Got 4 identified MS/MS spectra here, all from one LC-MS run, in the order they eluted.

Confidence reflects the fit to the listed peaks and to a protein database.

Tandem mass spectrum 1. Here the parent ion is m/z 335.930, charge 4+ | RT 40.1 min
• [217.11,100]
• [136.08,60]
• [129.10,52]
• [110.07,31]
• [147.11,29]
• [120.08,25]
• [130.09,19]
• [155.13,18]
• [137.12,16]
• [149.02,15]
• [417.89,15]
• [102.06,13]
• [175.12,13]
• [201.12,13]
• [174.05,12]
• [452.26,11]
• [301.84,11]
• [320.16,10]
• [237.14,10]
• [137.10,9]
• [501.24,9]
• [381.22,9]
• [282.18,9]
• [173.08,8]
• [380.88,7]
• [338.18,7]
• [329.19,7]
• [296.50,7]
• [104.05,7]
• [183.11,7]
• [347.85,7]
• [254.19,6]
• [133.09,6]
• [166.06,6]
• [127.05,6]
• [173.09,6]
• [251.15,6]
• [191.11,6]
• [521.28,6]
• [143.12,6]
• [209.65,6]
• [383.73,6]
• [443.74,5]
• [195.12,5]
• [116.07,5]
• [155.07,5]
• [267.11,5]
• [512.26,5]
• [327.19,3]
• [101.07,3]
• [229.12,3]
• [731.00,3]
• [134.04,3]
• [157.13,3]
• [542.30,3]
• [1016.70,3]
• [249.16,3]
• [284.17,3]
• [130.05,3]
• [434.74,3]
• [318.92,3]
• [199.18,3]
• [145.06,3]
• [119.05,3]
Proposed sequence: AEVHESYKHLK [probable]
Identified fragments:
• [217.11,100] ?
• [136.08,60] imm(Y)
• [129.10,52] y1-H2O
• [110.07,31] imm(H)
• [147.11,29] y1
• [120.08,25] ?
• [130.09,19] y1-NH3
• [155.13,18] ?
• [137.12,16] ?
• [149.02,15] ?
• [417.89,15] ?
• [102.06,13] imm(E)
• [175.12,13] ?
• [201.12,13] ?
• [174.05,12] ?
• [452.26,11] ?
• [301.84,11] ?
• [320.16,10] ?
• [237.14,10] ?
• [137.10,9] ?
• [501.24,9] ?
• [381.22,9] ?
• [282.18,9] ?
• [173.08,8] ?
• [380.88,7] y9^3
• [338.18,7] ?
• [329.19,7] ?
• [296.50,7] ?
• [104.05,7] ?
• [183.11,7] ?
• [347.85,7] y8^3
• [254.19,6] ?
• [133.09,6] ?
• [166.06,6] ?
• [127.05,6] ?
• [173.09,6] a2
• [251.15,6] ?
• [191.11,6] ?
• [521.28,6] y8^2
• [143.12,6] ?
• [209.65,6] ?
• [383.73,6] ?
• [443.74,5] y7-H2O^2
• [195.12,5] ?
• [116.07,5] ?
• [155.07,5] ?
• [267.11,5] ?
• [512.26,5] y8-H2O^2
• [327.19,3] ?
• [101.07,3] ?
• [229.12,3] ?
• [731.00,3] ?
• [134.04,3] ?
• [157.13,3] ?
• [542.30,3] ?
• [1016.70,3] ?
• [249.16,3] ?
• [284.17,3] ?
• [130.05,3] ?
• [434.74,3] ?
• [318.92,3] ?
• [199.18,3] ?
• [145.06,3] ?
• [119.05,3] ?

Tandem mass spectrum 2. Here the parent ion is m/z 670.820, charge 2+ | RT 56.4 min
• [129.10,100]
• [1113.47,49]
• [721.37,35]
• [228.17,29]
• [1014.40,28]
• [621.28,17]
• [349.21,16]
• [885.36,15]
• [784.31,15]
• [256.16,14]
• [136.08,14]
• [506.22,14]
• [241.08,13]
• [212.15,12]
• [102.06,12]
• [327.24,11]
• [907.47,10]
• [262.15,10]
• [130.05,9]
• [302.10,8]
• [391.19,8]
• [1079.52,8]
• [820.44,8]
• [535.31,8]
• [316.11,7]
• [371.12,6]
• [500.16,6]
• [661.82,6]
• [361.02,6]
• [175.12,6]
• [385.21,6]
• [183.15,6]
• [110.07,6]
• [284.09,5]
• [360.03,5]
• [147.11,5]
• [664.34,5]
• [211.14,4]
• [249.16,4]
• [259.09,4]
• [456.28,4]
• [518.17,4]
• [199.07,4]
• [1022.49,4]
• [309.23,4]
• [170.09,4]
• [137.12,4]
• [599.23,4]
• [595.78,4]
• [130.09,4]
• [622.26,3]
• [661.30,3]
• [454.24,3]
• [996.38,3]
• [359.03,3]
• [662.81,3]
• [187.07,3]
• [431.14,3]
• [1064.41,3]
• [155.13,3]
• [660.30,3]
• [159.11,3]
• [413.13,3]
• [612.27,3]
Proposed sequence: VKVETYN(+0.98)DESR [secure]
Identified fragments:
• [129.10,100] ?
• [1113.47,49] y9
• [721.37,35] ?
• [228.17,29] b2
• [1014.40,28] y8
• [621.28,17] y10^2
• [349.21,16] ?
• [885.36,15] y7
• [784.31,15] y6
• [256.16,14] ?
• [136.08,14] imm(Y)
• [506.22,14] y4
• [241.08,13] ?
• [212.15,12] ?
• [102.06,12] imm(E)
• [327.24,11] b3
• [907.47,10] ?
• [262.15,10] y2
• [130.05,9] ?
• [302.10,8] ?
• [391.19,8] y3
• [1079.52,8] ?
• [820.44,8] ?
• [535.31,8] ?
• [316.11,7] ?
• [371.12,6] ?
• [500.16,6] ?
• [661.82,6] precursor-H2O^2
• [361.02,6] ?
• [175.12,6] y1
• [385.21,6] ?
• [183.15,6] ?
• [110.07,6] ?
• [284.09,5] ?
• [360.03,5] ?
• [147.11,5] ?
• [664.34,5] ?
• [211.14,4] b2-NH3
• [249.16,4] ?
• [259.09,4] ?
• [456.28,4] b4
• [518.17,4] ?
• [199.07,4] ?
• [1022.49,4] ?
• [309.23,4] b3-H2O
• [170.09,4] ?
• [137.12,4] ?
• [599.23,4] ?
• [595.78,4] ?
• [130.09,4] ?
• [622.26,3] ?
• [661.30,3] ?
• [454.24,3] ?
• [996.38,3] y8-H2O
• [359.03,3] ?
• [662.81,3] ?
• [187.07,3] ?
• [431.14,3] ?
• [1064.41,3] ?
• [155.13,3] ?
• [660.30,3] ?
• [159.11,3] ?
• [413.13,3] ?
• [612.27,3] y10-H2O^2

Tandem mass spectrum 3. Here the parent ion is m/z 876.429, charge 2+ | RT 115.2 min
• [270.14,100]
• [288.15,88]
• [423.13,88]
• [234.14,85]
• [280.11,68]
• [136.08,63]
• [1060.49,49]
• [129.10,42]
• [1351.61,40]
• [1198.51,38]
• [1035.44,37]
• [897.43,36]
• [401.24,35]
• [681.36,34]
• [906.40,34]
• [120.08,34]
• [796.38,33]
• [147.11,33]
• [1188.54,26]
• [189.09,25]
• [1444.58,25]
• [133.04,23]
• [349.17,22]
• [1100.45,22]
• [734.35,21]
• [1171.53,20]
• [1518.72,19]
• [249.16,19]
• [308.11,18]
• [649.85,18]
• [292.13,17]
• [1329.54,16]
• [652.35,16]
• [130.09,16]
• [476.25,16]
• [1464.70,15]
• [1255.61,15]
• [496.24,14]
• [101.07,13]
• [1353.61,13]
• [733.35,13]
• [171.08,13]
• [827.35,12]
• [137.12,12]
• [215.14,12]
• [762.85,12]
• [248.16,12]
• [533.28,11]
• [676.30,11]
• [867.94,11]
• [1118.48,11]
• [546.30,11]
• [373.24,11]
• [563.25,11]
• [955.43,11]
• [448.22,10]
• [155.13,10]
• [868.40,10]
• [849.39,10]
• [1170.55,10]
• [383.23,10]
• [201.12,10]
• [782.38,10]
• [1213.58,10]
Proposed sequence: TSVLYQYTDGKFN(+0.98)SK [secure]
Identified fragments:
• [270.14,100] b3-H2O
• [288.15,88] b3
• [423.13,88] ?
• [234.14,85] y2
• [280.11,68] ?
• [136.08,63] imm(Y)
• [1060.49,49] y9
• [129.10,42] y1-H2O
• [1351.61,40] y11
• [1198.51,38] ?
• [1035.44,37] ?
• [897.43,36] y8
• [401.24,35] b4
• [681.36,34] y6
• [906.40,34] ?
• [120.08,34] imm(F)
• [796.38,33] y7
• [147.11,33] y1
• [1188.54,26] y10
• [189.09,25] b2
• [1444.58,25] ?
• [133.04,23] ?
• [349.17,22] y3
• [1100.45,22] ?
• [734.35,21] ?
• [1171.53,20] y10-NH3
• [1518.72,19] b13
• [249.16,19] ?
• [308.11,18] ?
• [649.85,18] ?
• [292.13,17] internal YQ
• [1329.54,16] ?
• [652.35,16] ?
• [130.09,16] y1-NH3
• [476.25,16] ?
• [1464.70,15] y12
• [1255.61,15] ?
• [496.24,14] y4
• [101.07,13] imm(Q)
• [1353.61,13] ?
• [733.35,13] ?
• [171.08,13] b2-H2O
• [827.35,12] ?
• [137.12,12] ?
• [215.14,12] ?
• [762.85,12] ?
• [248.16,12] ?
• [533.28,11] ?
• [676.30,11] y11^2
• [867.94,11] ?
• [1118.48,11] ?
• [546.30,11] b5-H2O
• [373.24,11] a4
• [563.25,11] ?
• [955.43,11] ?
• [448.22,10] internal DGKF
• [155.13,10] ?
• [868.40,10] ?
• [849.39,10] ?
• [1170.55,10] y10-H2O
• [383.23,10] b4-H2O
• [201.12,10] ?
• [782.38,10] y13^2
• [1213.58,10] ?

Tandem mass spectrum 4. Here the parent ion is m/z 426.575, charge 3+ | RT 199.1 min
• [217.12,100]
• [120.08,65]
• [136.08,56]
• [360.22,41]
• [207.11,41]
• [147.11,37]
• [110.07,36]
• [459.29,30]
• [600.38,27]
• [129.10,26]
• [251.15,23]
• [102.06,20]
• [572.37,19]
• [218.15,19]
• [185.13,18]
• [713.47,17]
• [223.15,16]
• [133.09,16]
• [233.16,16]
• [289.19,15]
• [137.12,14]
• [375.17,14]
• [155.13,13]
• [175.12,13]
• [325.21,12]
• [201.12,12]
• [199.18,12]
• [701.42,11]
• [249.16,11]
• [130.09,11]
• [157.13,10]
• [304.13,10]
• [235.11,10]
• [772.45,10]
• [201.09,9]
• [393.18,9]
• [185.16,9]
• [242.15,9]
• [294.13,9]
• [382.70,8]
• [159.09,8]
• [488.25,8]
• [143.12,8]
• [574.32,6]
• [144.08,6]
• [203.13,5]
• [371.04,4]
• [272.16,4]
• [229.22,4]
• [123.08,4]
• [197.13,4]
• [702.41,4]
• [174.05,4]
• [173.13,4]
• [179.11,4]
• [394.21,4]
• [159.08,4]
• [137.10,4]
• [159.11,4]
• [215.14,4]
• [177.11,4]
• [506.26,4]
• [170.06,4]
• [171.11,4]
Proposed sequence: SFSALAELVAAAK [secure]
Identified fragments:
• [217.12,100] ?
• [120.08,65] imm(F)
• [136.08,56] ?
• [360.22,41] y4
• [207.11,41] a2
• [147.11,37] y1
• [110.07,36] ?
• [459.29,30] y5
• [600.38,27] ?
• [129.10,26] y1-H2O
• [251.15,23] ?
• [102.06,20] imm(E)
• [572.37,19] y6
• [218.15,19] y2
• [185.13,18] ?
• [713.47,17] ?
• [223.15,16] ?
• [133.09,16] ?
• [233.16,16] ?
• [289.19,15] y3
• [137.12,14] ?
• [375.17,14] b4-H2O
• [155.13,13] ?
• [175.12,13] ?
• [325.21,12] ?
• [201.12,12] y2-NH3
• [199.18,12] ?
• [701.42,11] y7
• [249.16,11] ?
• [130.09,11] y1-NH3
• [157.13,10] ?
• [304.13,10] b3-H2O
• [235.11,10] b2
• [772.45,10] y8
• [201.09,9] ?
• [393.18,9] b4
• [185.16,9] ?
• [242.15,9] internal VAA
• [294.13,9] ?
• [382.70,8] ?
• [159.09,8] ?
• [488.25,8] b5-H2O
• [143.12,8] ?
• [574.32,6] ?
• [144.08,6] ?
• [203.13,5] ?
• [371.04,4] ?
• [272.16,4] y3-NH3
• [229.22,4] ?
• [123.08,4] ?
• [197.13,4] ?
• [702.41,4] ?
• [174.05,4] ?
• [173.13,4] ?
• [179.11,4] ?
• [394.21,4] ?
• [159.08,4] ?
• [137.10,4] ?
• [159.11,4] ?
• [215.14,4] ?
• [177.11,4] ?
• [506.26,4] b5
• [170.06,4] ?
• [171.11,4] ?

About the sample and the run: Organism of origin: Homo sapiens. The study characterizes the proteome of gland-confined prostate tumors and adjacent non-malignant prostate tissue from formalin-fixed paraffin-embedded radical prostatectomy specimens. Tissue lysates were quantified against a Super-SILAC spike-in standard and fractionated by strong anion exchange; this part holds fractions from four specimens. Recorded for this sample: material: prostate tissue (FFPE); method: Super-SILAC spike-in, Q Exactive; extract: whole cell protein extract, FASP, SAX fractionated. Proteolysis: trypsin. The method of fragmentation was HCD.